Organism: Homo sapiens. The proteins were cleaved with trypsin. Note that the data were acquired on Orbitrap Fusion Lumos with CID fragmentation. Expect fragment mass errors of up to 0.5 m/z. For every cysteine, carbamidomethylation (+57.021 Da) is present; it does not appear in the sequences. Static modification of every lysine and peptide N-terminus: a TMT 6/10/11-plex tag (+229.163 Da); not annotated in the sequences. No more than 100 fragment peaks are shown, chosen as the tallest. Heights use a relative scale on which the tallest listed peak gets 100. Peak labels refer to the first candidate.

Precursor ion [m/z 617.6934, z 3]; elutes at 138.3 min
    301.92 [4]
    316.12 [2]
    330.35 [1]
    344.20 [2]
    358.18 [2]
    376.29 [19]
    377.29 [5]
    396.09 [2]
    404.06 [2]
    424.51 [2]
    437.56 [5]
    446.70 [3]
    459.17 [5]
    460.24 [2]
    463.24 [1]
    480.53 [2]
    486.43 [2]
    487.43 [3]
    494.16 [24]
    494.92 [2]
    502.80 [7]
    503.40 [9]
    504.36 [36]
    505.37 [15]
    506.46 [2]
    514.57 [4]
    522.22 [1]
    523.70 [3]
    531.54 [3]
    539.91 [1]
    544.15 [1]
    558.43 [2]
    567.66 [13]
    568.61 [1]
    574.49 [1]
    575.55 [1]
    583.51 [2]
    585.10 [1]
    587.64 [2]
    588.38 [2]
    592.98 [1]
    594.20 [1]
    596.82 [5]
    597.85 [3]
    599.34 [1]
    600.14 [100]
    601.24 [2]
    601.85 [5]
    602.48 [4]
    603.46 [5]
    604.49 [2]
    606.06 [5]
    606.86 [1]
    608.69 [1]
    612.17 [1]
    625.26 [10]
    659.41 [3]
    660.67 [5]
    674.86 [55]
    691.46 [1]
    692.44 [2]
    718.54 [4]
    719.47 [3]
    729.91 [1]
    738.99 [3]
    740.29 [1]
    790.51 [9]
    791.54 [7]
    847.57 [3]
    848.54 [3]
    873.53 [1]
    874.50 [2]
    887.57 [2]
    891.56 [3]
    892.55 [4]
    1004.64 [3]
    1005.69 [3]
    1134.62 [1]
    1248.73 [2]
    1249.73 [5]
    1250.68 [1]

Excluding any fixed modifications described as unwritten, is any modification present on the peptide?
The answer is no.

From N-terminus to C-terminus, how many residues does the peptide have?
Peptide length = 12 residues.

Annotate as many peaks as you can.
m/z 376.29: y1
m/z 504.36: y2
m/z 603.46: y3
m/z 718.54: y4
m/z 847.57: y5
m/z 531.54: y7^2
m/z 790.51: b5
m/z 891.56: b6
m/z 1004.64: b7
m/z 502.80: b7^2
m/z 567.66: b8^2
m/z 1248.73: b9
m/z 625.26: b9^2
m/z 674.86: b10^2
m/z 487.43: y2-NH3
m/z 602.48: b3-H2O
m/z 874.50: b6-NH3
m/z 494.16: b7-H2O^2
m/z 377.29: y1 iso1
m/z 505.37: y2 iso1
m/z 604.49: y3 iso1

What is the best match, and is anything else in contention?
LYNAVTIEDVQK 0.99

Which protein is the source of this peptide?
Phosphoserine aminotransferase (PSAT1, Q9Y617), residues 345 to 356.

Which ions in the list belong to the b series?
b5, b6, b7, b8, b9 and b10.

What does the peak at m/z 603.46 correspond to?
It is y3 at m/z 603.46: the last 3 residues (VQK), charge 1+.